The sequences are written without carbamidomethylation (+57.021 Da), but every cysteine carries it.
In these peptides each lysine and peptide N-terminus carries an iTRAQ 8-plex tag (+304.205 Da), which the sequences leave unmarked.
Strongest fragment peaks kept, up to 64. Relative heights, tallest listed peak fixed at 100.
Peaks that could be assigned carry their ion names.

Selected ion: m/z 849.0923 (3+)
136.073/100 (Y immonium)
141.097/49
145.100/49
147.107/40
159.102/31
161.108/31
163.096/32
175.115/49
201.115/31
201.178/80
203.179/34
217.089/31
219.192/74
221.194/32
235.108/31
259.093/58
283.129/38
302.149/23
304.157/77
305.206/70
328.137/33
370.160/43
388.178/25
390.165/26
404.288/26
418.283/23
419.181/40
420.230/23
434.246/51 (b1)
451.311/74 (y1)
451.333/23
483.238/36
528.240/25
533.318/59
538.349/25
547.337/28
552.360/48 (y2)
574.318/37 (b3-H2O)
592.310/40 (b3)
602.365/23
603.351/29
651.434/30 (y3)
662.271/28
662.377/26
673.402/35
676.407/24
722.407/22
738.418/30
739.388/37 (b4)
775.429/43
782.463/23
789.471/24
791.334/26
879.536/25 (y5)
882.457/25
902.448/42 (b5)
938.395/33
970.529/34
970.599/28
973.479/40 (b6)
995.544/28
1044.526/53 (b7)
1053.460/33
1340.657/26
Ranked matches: {"EASFYAASESGFDDLVTK": "90%"}
Mods: only the fixed ones
Elemental formula: C100[13C]14H173N25[15N]2O38
Monoisotopic mass: 2544.2845 Da
Precursor error: -11.6 ppm
Explained intensity: 24%
Backbone bonds with an ion: 10 of 17
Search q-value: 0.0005
Measured neutral mass: 2544.255 Da
Order not fixed by the main ion series: A2-S3, S8-D13, D14-L15

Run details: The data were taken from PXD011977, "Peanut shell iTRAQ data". The sample material stems from Arachis hypogaea. Protease for the digest: trypsin. Instrument of acquisition: TripleTOF 5600.